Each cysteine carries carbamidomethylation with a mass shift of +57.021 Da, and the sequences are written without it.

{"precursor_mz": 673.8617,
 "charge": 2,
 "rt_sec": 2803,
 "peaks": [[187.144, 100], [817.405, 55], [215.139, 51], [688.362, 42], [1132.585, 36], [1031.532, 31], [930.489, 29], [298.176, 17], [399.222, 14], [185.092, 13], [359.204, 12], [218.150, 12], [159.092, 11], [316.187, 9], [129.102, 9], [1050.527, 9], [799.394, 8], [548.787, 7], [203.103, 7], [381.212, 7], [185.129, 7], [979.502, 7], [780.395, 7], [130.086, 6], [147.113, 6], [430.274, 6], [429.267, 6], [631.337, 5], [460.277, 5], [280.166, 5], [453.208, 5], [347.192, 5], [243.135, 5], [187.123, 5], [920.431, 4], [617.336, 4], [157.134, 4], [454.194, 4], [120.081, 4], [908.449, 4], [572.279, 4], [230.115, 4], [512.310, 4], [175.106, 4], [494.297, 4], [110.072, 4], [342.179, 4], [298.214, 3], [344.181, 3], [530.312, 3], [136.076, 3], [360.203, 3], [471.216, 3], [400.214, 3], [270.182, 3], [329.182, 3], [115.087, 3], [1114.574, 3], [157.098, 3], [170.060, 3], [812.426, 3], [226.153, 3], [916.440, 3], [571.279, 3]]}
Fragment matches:
| m/z | ion |
|---|---|
| 129.102 | y1-H2O |
| 130.086 | y1-NH3 |
| 147.113 | y1 |
| 175.106 | TT-CO internal |
| 185.092 | TT-H2O internal |
| 187.144 | a2 |
| 203.103 | TT internal |
| 215.139 | b2 |
| 218.150 | y2 |
| 243.135 | LE internal |
| 298.176 | b3-H2O |
| 316.187 | b3 |
| 329.182 | y3-H2O |
| 342.179 | GGNL internal |
| 344.181 | TLE internal |
| 347.192 | y3 |
| 399.222 | b4-H2O |
| 429.267 | LTTL internal |
| 460.277 | y4 |
| 512.310 | b5-H2O |
| 530.312 | b5 |
| 631.337 | y6 |
| 688.362 | y7 |
| 799.394 | y8-H2O |
| 817.405 | y8 |
| 930.489 | y9 |
| 1031.532 | y10 |
| 1114.574 | y11-H2O |
| 1132.585 | y11 |
Top hit: TLTTLEGGNLEAK
How sure: 99%
Could also be: n/a
Modifications: none; Theoretical neutral mass: 1345.7089 Da; Protein match: Lipocalin-1 (LCN1, P31025); Protein positions: 58-70; Taxon: Homo sapiens; Measured neutral mass: 1345.709 Da; Cleavage: one end was not made by the enzyme; Order not shown by the fragments: T1-L2, G8-N9

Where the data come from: The biological material was derived from Homo sapiens. The digestion used trypsin. MS/MS on Orbitrap Exploris 480, fragmentation by HCD.